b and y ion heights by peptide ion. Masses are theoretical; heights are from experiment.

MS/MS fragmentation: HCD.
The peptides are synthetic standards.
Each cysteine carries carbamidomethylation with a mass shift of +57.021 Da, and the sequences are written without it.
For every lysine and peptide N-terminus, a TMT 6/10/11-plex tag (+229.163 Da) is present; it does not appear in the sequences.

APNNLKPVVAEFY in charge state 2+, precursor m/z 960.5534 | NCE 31
796.482 (1.000) (b11++)
301.207 (0.660) (b1)
696.442 (0.520) (b9++)
548.848 (0.490) (b6++)
646.908 (0.420) (b8++)
731.961 (0.400) (b10++)
870.016 (0.260) (b12++)
1096.688 (0.130) (b6)
739.430 (0.120) (b5)
329.150 (0.100) (y2)
824.419 (0.080) (y7)
1181.677 (0.050) (y8)
626.346 (0.040) (b4)
810.453 (0.040) (y12++)
182.081 (0.030) (y1)
597.374 (0.030) (b7++)
512.303 (0.020) (b3)

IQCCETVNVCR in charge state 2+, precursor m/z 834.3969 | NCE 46
175.119 (1.000) (y1)
343.254 (0.930) (b1)
471.313 (0.870) (b2)
631.344 (0.480) (b3)
920.417 (0.450) (b5)
791.374 (0.290) (b4)
335.150 (0.270) (y2)
1021.464 (0.220) (b6)
748.377 (0.200) (y6)
548.261 (0.170) (y4)
434.218 (0.150) (y3)
647.329 (0.130) (y5)
877.420 (0.080) (y7)
1037.450 (0.060) (y8)
1197.481 (0.050) (y9)
1325.540 (0.040) (y10)
1120.533 (0.030) (b7)

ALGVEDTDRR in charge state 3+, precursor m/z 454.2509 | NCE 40
471.313 (1.000) (b3)
175.119 (0.740) (y1)
166.114 (0.630) (y2++)
274.151 (0.510) (y4++)
301.207 (0.440) (b1)
414.291 (0.290) (b2)
570.381 (0.240) (b4)
331.220 (0.140) (y2)
814.451 (0.120) (b6)
331.664 (0.090) (y5++)
530.773 (0.090) (y9++)
699.424 (0.070) (b5)
223.627 (0.060) (y3++)
791.364 (0.060) (y6)
474.231 (0.050) (y8++)
1030.525 (0.040) (b8)
396.186 (0.020) (y6++)
445.720 (0.020) (y7++)
446.247 (0.020) (y3)
547.295 (0.020) (y4)
593.817 (0.020) (b9++)
947.454 (0.020) (y8)

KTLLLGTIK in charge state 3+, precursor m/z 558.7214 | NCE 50
344.742 (1.000) (b2++)
401.284 (0.840) (b3++)
376.276 (0.800) (y1)
647.429 (0.410) (y4)
457.826 (0.370) (b4++)
294.218 (0.360) (b1++)
587.428 (0.310) (b1)
489.360 (0.270) (y2)
688.476 (0.240) (b2)
760.513 (0.200) (y5)
801.560 (0.200) (b3)
514.368 (0.140) (b5++)
914.644 (0.130) (b4)
542.878 (0.120) (b6++)
590.407 (0.120) (y3)
873.597 (0.060) (y6)
1027.728 (0.040) (b5)
1084.749 (0.040) (b6)
986.681 (0.020) (y7)
593.402 (0.010) (b7++)
1087.729 (0.010) (y8)

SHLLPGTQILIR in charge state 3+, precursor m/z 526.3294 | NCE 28
449.279 (1.000) (y8++)
897.552 (0.500) (y8)
284.176 (0.460) (b3++)
567.345 (0.440) (b3)
454.261 (0.410) (b2)
680.429 (0.410) (b4)
340.718 (0.250) (b4++)
800.499 (0.100) (y7)
514.371 (0.060) (y4)
227.634 (0.050) (b2++)
401.287 (0.050) (y3)
505.821 (0.050) (y9++)
642.430 (0.040) (y5)
743.477 (0.040) (y6)
175.119 (0.030) (y1)
288.203 (0.020) (y2)
317.202 (0.010) (b1)
417.755 (0.010) (b6++)
532.309 (0.010) (b8++)
1010.636 (0.010) (y9)

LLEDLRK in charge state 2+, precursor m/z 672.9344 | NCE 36
645.461 (1.000) (y3)
700.408 (0.960) (b4)
343.254 (0.370) (b1)
376.276 (0.350) (y1)
1002.615 (0.250) (y6)
585.381 (0.130) (b3)
969.593 (0.120) (b6)
456.338 (0.110) (b2)
760.488 (0.090) (y4)
380.748 (0.070) (y4++)
889.530 (0.070) (y5)
485.300 (0.040) (b6++)
813.492 (0.040) (b5)
501.811 (0.030) (y6++)
532.377 (0.020) (y2)